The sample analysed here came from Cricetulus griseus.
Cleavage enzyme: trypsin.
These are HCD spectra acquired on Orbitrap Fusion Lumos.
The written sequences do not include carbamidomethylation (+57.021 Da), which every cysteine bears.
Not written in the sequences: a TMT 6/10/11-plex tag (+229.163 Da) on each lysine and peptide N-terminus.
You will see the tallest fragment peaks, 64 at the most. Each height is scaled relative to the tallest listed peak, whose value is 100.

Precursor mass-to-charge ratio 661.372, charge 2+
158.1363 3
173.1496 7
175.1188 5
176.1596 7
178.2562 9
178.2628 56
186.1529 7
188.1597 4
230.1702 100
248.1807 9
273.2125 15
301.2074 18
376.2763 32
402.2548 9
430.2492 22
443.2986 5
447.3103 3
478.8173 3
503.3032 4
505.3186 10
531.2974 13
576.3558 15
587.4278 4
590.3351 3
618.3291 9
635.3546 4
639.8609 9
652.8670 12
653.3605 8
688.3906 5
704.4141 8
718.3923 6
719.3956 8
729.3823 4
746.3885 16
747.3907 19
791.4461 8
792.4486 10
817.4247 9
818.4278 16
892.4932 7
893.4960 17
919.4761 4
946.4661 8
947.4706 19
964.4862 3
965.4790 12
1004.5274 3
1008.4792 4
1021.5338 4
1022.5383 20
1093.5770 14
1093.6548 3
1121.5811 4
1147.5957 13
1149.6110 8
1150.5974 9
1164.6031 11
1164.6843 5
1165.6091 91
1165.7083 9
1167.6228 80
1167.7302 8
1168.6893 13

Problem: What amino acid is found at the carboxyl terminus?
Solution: It is lysine (K).

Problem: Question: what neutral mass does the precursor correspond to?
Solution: Taking the proton mass 1.00728 off the m/z and then multiplying by 2 gives 1320.729 Da.

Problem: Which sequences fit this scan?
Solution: AETSQAEK (prob. 0.99)

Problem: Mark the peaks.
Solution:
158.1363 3 unassigned
173.1496 7 unassigned
175.1188 5 unassigned
176.1596 7 unassigned
178.2562 9 unassigned
178.2628 56 unassigned
186.1529 7 unassigned
188.1597 4 unassigned
230.1702 100 whole tag
248.1807 9 unassigned
273.2125 15 a1
301.2074 18 b1
376.2763 32 y1
402.2548 9 a2
430.2492 22 b2
443.2986 5 unassigned
447.3103 3 unassigned
478.8173 3 unassigned
503.3032 4 a3
505.3186 10 y2
531.2974 13 b3
576.3558 15 y3
587.4278 4 unassigned
590.3351 3 a4
618.3291 9 b4
635.3546 4 unassigned
639.8609 9 unassigned
652.8670 12 unassigned
653.3605 8 unassigned
688.3906 5 unassigned
704.4141 8 y4
718.3923 6 a5
719.3956 8 unassigned
729.3823 4 unassigned
746.3885 16 b5
747.3907 19 unassigned
791.4461 8 y5
792.4486 10 unassigned
817.4247 9 b6
818.4278 16 unassigned
892.4932 7 y6
893.4960 17 unassigned
919.4761 4 unassigned
946.4661 8 b7
947.4706 19 unassigned
964.4862 3 unassigned
965.4790 12 unassigned
1004.5274 3 unassigned
1008.4792 4 unassigned
1021.5338 4 y7
1022.5383 20 unassigned
1093.5770 14 unassigned
1093.6548 3 unassigned
1121.5811 4 unassigned
1147.5957 13 unassigned
1149.6110 8 unassigned
1150.5974 9 unassigned
1164.6031 11 unassigned
1164.6843 5 unassigned
1165.6091 91 unassigned
1165.7083 9 unassigned
1167.6228 80 unassigned
1167.7302 8 unassigned
1168.6893 13 unassigned